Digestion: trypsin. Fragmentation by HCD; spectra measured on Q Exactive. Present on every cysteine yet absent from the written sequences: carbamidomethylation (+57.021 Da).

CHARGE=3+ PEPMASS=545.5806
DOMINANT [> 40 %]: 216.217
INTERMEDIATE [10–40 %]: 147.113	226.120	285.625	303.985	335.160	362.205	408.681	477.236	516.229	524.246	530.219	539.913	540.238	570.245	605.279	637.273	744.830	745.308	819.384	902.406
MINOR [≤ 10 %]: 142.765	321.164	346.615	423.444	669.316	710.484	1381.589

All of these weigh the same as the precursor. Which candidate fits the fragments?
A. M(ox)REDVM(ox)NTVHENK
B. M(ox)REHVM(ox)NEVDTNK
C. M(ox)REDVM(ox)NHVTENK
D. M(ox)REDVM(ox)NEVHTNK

Pick B, M(ox)REHVM(ox)NEVDTNK.

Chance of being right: 99%
Matched peaks: 570.245 b4, 530.219 b8 2+, 362.205 y3, 524.246 y9-H2O 2+, 637.273 b10 2+, 819.384 y7, 539.913 precursor-NH3 3+, 477.236 y4, 408.681 b6 2+, 285.625 b4 2+, 335.160 b5 2+, 147.113 y1, 669.316 b5